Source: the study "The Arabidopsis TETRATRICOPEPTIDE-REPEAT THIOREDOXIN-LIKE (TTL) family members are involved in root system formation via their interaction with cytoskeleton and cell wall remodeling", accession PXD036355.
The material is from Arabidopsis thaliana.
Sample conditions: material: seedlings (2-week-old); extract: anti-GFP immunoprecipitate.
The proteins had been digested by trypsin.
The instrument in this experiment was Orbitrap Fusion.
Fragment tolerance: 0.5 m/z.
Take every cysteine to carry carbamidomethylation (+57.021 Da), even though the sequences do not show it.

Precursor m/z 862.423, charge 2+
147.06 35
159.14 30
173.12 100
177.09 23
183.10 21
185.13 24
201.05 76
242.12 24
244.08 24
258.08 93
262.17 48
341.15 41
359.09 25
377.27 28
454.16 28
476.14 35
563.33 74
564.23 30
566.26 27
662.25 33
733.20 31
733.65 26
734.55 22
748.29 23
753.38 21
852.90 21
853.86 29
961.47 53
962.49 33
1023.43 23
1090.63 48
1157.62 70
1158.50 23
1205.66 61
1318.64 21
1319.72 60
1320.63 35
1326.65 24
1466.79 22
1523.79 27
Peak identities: 147.06: y1; 262.17: y2; 476.14: y4; 563.33: y5; 662.25: y6; 733.20: y7; 961.47: y9; 1090.63: y10; 1205.66: y11; 1319.72: y12; 1466.79: y13; 1523.79: y14; 201.05: b2; 258.08: b3; 244.08: y2-H2O; 753.38: y14-H2O++; 183.10: b2-H2O; 173.12: a2; 377.27: a4; 564.23: y5 isotope; 962.49: y9 isotope; 1320.63: y12 isotope
Proposed sequence: SLGFNN(+0.98)EVEAVSTLDK
Confidence in the match: highly likely
Other contenders: SLGFN(+0.98)NEVEAVSTLDK (less likely)
The doubt is over which residue is modified.
PTMs: deamidation on N6 | Share of listed intensity explained: 66% | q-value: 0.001 | Observed mass: 1722.831 Da